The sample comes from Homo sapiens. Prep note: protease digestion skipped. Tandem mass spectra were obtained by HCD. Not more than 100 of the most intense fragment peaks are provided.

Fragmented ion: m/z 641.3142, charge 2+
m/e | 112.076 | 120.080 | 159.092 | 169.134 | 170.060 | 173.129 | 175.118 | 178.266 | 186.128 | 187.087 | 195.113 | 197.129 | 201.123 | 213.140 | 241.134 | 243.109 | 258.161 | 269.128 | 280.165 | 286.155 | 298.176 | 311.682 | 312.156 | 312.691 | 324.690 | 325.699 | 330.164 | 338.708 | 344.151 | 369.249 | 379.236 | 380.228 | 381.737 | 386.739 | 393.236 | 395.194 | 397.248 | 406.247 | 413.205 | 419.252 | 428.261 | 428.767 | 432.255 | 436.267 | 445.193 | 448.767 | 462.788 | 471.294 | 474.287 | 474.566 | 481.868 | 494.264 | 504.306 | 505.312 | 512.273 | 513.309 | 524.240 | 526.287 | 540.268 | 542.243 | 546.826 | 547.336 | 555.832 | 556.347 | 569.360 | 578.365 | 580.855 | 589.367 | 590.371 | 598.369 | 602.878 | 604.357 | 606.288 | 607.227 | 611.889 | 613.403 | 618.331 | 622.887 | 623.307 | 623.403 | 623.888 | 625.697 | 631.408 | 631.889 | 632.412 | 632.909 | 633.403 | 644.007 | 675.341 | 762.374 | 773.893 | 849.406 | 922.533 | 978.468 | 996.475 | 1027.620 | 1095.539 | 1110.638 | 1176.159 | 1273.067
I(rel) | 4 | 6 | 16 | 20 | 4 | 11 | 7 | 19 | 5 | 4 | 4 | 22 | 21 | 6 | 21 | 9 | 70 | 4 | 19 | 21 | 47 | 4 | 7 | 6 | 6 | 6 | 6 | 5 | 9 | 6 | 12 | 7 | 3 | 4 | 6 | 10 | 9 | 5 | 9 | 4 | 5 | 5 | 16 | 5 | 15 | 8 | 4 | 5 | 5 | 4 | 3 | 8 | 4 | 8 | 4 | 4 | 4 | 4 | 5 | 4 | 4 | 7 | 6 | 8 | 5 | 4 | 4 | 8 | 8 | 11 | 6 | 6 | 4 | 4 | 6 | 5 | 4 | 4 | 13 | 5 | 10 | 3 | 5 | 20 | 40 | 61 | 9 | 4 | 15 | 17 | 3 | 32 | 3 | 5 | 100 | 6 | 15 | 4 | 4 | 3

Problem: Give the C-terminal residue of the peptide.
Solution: That is arginine (R).

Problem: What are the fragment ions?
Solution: y1 +R = 175.118; y4 +GTV = 432.255; y7 +GAD = 675.341; y8 +S = 762.374; y9 +S = 849.406; y10 +F = 996.475; y11 +V = 1095.539; b2 +WV = 286.155; y10-H2O = 978.468; a2 = 258.161; immonium F = 120.080; immonium W = 159.092

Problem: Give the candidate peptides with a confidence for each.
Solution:
#1 WVFSSGADGTVR | 0.99

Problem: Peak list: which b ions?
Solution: b2.

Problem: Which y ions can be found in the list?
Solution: y1, y4, y7, y8, y9, y10 and y11.

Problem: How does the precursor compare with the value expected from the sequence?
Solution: theoretical_mz=641.3148; error=-0.9 ppm.

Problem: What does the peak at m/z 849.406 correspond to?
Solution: m/z 849.406 is assigned as y9, that is, the last 9 residues (SSGADGTVR), charge 1+.